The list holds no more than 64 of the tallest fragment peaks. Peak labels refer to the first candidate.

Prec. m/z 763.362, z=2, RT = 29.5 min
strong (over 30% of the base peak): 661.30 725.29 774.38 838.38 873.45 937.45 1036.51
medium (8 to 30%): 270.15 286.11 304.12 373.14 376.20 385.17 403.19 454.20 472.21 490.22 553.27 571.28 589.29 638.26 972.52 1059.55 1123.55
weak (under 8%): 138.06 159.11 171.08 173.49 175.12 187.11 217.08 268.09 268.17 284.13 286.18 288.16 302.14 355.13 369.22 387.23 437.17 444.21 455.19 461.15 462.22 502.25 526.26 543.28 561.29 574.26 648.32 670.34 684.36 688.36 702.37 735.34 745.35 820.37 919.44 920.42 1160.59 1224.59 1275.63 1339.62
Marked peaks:
175.12	y1 +R
376.20	y3 +NS
638.26	y5 +M(+15.99)D
725.29	y6 +S
838.38	y7 +L
937.45	y8 +V
1036.51	y9 +V
1123.55	y10 +S
1224.59	y11 +T
1339.62	y12 +D
187.11	b2 +VS
302.14	b3 +D
403.19	b4 +T
490.22	b5 +S
589.29	b6 +V
688.36	b7 +V
574.26	y5-CH4SO
661.30	y6-CH4SO
774.38	y7-CH4SO
820.37	y7-H2O
873.45	y8-CH4SO
919.44	y8-H2O
920.42	y8-NH3
972.52	y9-CH4SO
1059.55	y10-CH4SO
1160.59	y11-CH4SO
1275.63	y12-CH4SO
284.13	b3-H2O
385.17	b4-H2O
472.21	b5-H2O
571.28	b6-H2O
670.34	b7-H2O
159.11	a2
462.22	a5
561.29	a6
217.08	internal DT
268.17	internal SVV-H2O
270.15	internal TSV-H2O
286.11	internal SDT-H2O
286.18	internal SVV
288.16	internal TSV
304.12	internal SDT
387.23	internal TSVV
Top candidate: VSDTSVVLSM(+15.99)DNSR
ID confidence: secure
Not ruled out: none
Elemental formula: C60H104N18O26S
Calculated monoisotopic mass: 1524.7090 Da
Observed mass: 1524.709 Da
Order not shown by the fragments: V1-S2, M10-D11, N12-S13

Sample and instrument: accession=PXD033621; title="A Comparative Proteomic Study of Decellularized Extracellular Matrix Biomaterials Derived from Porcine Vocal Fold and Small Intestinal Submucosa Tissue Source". The sample was sourced from Sus scrofa. The sample: material: vocal fold; treatment: decellularized. The proteins were cleaved with trypsin. What were the spectra measured on? Orbitrap Fusion.